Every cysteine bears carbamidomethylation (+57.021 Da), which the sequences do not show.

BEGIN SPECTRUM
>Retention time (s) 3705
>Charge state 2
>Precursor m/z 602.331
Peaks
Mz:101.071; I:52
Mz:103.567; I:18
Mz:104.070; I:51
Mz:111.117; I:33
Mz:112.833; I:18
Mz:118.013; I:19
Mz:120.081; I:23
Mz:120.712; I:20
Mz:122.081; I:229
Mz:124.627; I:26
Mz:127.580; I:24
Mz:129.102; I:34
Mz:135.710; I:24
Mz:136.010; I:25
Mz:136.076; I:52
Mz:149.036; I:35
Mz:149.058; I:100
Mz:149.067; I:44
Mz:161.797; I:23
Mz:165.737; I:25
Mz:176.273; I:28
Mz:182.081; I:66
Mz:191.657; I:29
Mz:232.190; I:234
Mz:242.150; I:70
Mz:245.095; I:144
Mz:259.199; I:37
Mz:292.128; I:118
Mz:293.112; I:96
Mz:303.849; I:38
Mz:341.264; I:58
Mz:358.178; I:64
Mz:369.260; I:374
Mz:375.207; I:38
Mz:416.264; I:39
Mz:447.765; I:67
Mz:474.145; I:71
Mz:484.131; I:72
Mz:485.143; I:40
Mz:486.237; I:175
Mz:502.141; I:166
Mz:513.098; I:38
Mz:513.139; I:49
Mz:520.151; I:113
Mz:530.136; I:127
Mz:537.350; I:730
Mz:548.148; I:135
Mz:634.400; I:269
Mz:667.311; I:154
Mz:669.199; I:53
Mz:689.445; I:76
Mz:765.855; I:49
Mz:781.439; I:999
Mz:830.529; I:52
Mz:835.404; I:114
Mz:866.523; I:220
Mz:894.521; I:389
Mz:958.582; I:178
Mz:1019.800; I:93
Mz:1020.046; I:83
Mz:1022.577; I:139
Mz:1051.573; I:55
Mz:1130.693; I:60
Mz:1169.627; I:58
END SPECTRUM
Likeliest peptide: RVLPAPM[Oxidation]LQY 0.99
Formula: C55H90N14O14S
Backbone bonds with an ion: 6 of 9
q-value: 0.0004
Interpreted peaks: 101.071 Imm-Q | 136.076 Imm-Y | 182.081 y1 | 242.150 internal LQ | 245.095 internal PM[Oxidation] | 292.128 y2-H2O | 293.112 y2-NH3 | 341.264 a3 | 358.178 internal PM[Oxidation]L | 369.260 b3 | 447.765 b8++ | 486.237 internal PM[Oxidation]LQ | 537.350 b5 | 634.400 b6 | 667.311 y5 | 781.439 b7 | 830.529 b8-CH4SO | 835.404 y7 | 866.523 a8 | 894.521 b8 | 958.582 b9-CH4SO | 1022.577 b9

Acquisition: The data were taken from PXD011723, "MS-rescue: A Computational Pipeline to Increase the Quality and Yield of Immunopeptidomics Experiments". This sample is of Homo sapiens origin. Note that the peptides were measured with no protease digestion. The peptides were measured on Orbitrap Fusion Lumos.